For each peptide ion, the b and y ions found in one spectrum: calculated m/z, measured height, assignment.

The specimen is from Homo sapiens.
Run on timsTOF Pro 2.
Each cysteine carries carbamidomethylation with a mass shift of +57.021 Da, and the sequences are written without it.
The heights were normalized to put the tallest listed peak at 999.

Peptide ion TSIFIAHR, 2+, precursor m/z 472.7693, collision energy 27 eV
302.171	324	b3
383.215	308	y3
496.299	407	y4
643.367	999	y5
756.452	719	y6
843.484	284	y7

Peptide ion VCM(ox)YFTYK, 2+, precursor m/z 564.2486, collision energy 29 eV
260.106	756	b2
310.176	999	y2
407.142	628	b3
558.292	154	y4
721.356	263	y5
868.391	788	y6
1028.422	340	y7

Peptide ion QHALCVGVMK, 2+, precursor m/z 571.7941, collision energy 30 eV
337.162	654	b3
434.243	490	y4
450.246	138	b4
533.312	314	y5
610.277	484	b5
693.342	540	y6
766.366	572	b7
806.426	421	y7
865.435	358	b8
877.463	999	y8
996.475	490	b9
1014.522	490	y9